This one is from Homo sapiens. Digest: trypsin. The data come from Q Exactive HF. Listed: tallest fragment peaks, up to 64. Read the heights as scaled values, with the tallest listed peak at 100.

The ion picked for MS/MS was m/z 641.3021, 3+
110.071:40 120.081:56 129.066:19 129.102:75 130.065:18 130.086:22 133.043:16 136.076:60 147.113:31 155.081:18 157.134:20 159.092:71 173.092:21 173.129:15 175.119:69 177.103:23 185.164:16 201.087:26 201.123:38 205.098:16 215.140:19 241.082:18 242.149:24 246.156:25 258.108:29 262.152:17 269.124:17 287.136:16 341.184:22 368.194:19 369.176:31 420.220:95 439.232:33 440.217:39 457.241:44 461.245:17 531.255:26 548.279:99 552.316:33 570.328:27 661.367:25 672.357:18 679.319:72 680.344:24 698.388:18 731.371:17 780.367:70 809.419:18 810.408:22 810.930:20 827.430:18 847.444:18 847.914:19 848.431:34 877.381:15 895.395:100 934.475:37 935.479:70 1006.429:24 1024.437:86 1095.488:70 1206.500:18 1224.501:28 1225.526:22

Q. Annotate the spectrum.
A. {"y1": 175.119, "y2": 262.152, "y4": 420.220, "y5": 548.279, "y6": 679.319, "y7": 780.367, "y8": 895.395, "y9": 1024.437, "y10": 1095.488, "b3": 287.136, "b5": 457.241, "b6": 570.328, "b7": 698.388, "b8": 827.430, "y5-NH3": 531.255, "y8-H2O": 877.381, "y9-H2O": 1006.429, "y11-H2O": 1206.500, "b3-H2O": 269.124, "b4-H2O": 368.194, "b4-NH3": 369.176, "b5-H2O": 439.232, "b5-NH3": 440.217, "b6-H2O": 552.316, "b8-H2O": 809.419, "b8-NH3": 810.408, "internal EA-CO": 173.092, "internal TV-CO": 173.129, "internal EA": 201.087, "internal TV": 201.123, "internal LQ": 242.149, "internal QE": 258.108}

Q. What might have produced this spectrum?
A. QGTVALQEAQ[+0.9840]DTMQGTSR
Match confidence: very high